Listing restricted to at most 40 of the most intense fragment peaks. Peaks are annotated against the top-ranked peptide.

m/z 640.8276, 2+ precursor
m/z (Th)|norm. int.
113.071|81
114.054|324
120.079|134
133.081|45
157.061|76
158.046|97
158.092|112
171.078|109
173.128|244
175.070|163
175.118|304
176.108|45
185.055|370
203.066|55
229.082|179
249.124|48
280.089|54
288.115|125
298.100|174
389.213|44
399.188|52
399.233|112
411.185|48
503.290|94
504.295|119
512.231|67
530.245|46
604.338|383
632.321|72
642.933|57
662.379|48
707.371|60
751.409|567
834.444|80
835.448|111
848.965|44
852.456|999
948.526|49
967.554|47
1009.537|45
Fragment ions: y1 +R (175.118), y4 +SLQ (503.290), y5 +T (604.338), y6 +F (751.409), y7 +T (852.456), b1 +[+42.0106]-A (114.054), b2 +D (229.082), b5 +SLT (530.245), y1-NH3 (158.092), y3-NH3 (399.233), y7-H2O (834.444), y8-NH3 (948.526), b3-H2O (298.100), b4-H2O (411.185), b5-H2O (512.231), a3 (288.115), prec-NH3++ (632.321), internal-DS-CO (175.070), internal-DS-H2O (185.055), internal-DS (203.066), internal-TF (249.124), imm. F (120.079)
Peptide call: [+42.0106]-ADSLTFTSLQR
How sure: 99%
Other contenders: none
Formula: C55H89N15O20
Theoretical neutral mass: 1279.6408 Da
Intensity explained: 77%
Bonds covered: 7 of 10
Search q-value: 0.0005
Observed mass: 1279.641 Da

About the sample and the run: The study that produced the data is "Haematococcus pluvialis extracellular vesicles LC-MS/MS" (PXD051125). The study profiles the proteins of extracellular vesicles isolated from the culture medium of the microalga Haematococcus pluvialis at three growth stages (green vegetative motile, green nonmotile, red nonmotile cyst), grown under high light and sodium acetate stress. Two biological replicates per stage were TMT-labelled, pooled, and fractionated by HPLC before LC-MS/MS. EVs isolated from culture medium; proteins extracted with an exosome protein kit, reduced with DTT, alkylated with iodoacetamide, trypsin digested, C18 desalted, TMT labelled, HPLC fractionated, LC-MS/MS, MaxQuant. The sample: organism: Haematococcus pluvialis; material: extracellular vesicles from culture medium; treatment: high light (350 µmol/m2/s) and sodium acetate (45 mM) stress; extract: exosome protein extraction kit, tryptic peptides; method: TMT labelling, HPLC fractionation, LC-MS/MS. The enzyme used for digestion was trypsin.